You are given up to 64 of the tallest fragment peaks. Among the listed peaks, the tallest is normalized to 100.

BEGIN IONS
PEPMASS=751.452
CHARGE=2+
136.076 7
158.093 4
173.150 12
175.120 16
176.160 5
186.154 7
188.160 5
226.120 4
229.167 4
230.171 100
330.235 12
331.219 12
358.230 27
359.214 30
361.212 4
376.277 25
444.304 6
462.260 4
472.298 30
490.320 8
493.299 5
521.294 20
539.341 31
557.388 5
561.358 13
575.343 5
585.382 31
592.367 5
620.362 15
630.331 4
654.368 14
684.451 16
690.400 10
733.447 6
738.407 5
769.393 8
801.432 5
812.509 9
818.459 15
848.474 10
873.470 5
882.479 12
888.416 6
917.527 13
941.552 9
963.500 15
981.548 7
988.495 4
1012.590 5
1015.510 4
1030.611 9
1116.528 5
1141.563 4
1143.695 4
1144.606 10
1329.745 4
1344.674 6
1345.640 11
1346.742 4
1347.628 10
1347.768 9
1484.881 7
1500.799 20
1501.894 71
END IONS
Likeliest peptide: (+229.16)-ELLVQEANK(+229.16) (99%)
Formula: C61[13C]8H118N14[15N]2O20
Calculated mass: 1500.8917 Da
Protein: peptidylprolyl isomerase (H16_A1514, Q0KBH5)
Residues: 66-74
Observed mass: 1500.889 Da
Order not fixed by the main ion series: none
Annotated peaks: [(230.171, "intact tag"), (331.219, "a1"), (359.214, "b1"), (376.277, "y1"), (444.304, "a2"), (472.298, "b2"), (490.320, "y2"), (557.388, "a3"), (561.358, "y3"), (585.382, "b3"), (684.451, "b4"), (690.400, "y4"), (801.432, "y5-NH3"), (812.509, "b5"), (818.459, "y5"), (917.527, "y6"), (941.552, "b6"), (1012.590, "b7"), (1030.611, "y7"), (1143.695, "y8"), (1501.894, "precursor")]

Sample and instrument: Species sampled: Cupriavidus necator H16. Recorded for this sample: strain: H16; material: cells. Protease for the digest: trypsin. Instrument of acquisition: Q Exactive. Fragments with a clear isotope pattern were recalculated as singly charged ions.